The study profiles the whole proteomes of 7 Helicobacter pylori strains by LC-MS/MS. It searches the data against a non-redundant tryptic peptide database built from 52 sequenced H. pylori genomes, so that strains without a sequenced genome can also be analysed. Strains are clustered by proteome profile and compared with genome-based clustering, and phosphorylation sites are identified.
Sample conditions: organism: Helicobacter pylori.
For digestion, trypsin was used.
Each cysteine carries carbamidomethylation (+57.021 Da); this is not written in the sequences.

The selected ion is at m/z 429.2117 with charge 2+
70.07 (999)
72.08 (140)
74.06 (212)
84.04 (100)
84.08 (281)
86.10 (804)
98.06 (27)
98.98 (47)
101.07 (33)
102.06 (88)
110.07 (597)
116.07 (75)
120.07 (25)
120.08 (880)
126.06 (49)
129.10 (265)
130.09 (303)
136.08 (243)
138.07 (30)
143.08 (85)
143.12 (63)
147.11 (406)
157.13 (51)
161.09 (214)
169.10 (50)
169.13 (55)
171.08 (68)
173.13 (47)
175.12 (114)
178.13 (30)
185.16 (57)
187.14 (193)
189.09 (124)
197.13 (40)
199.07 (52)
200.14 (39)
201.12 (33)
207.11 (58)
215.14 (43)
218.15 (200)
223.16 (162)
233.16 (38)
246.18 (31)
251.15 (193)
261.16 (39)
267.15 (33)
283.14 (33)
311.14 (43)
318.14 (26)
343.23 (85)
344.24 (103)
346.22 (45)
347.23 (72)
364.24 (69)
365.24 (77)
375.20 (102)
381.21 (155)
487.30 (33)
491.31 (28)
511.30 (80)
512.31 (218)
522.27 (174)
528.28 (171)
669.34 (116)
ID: TSFFAER 95%
PTMs: none | Chemical formula: C39H56N10O12 | Calculated mass: 856.4079 Da | Share of listed intensity explained: 24% | Measured neutral mass: 856.409 Da | Residues whose order the peaks leave open: T1-S2, A5-E6
Assignments:
74.06,a1
84.04,E-18 immonium
102.06,E immonium
120.08,F immonium
161.09,a2
171.08,b2-18
175.12,y1
189.09,b2
318.14,b3-18
375.20,y3
522.27,y4
669.34,y5